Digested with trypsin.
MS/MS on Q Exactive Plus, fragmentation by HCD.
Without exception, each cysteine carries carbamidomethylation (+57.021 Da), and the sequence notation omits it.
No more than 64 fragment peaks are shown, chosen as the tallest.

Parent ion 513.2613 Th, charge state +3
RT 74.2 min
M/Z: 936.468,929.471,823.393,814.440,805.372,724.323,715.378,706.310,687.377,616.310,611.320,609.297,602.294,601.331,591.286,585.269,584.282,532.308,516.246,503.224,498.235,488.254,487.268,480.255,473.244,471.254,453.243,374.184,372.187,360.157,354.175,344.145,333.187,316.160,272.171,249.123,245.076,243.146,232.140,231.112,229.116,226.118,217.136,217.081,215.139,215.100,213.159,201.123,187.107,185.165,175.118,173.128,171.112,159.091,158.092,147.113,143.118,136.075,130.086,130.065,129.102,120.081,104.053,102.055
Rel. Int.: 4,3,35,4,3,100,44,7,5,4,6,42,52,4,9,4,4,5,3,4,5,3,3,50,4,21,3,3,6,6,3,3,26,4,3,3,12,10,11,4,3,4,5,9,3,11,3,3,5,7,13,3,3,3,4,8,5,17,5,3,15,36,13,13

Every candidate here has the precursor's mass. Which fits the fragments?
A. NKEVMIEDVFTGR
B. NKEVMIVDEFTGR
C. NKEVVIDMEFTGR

Answer: B
How many b and y ions does each candidate match? 11 for A, 15 for B and 9 for C.

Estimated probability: 99%
Annotation: [(175.118, "y1"), (232.140, "y2"), (333.187, "y3"), (480.255, "y4"), (609.297, "y5"), (724.323, "y6"), (823.393, "y7"), (936.468, "y8"), (243.146, "b2"), (372.187, "b3"), (471.254, "b4"), (602.294, "b5"), (715.378, "b6"), (814.440, "b7"), (929.471, "b8"), (158.092, "y1-NH3"), (316.160, "y3-NH3"), (591.286, "y5-H2O"), (706.310, "y6-H2O"), (226.118, "b2-NH3"), (354.175, "b3-H2O"), (453.243, "b4-H2O"), (584.282, "b5-H2O"), (585.269, "b5-NH3"), (185.165, "int. IV-CO"), (187.107, "int. VD-CO"), (201.123, "int. EV-CO"), (213.159, "int. IV"), (215.100, "int. VD"), (217.081, "int. DE-CO"), (229.116, "int. EV"), (231.112, "int. FT-H2O"), (245.076, "int. DE"), (249.123, "int. FT"), (344.145, "int. VDE"), (360.157, "int. EVM"), (473.244, "int. EVMI"), (488.254, "int. KEVM"), (102.055, "immonium E"), (104.053, "immonium M"), (120.081, "immonium F")]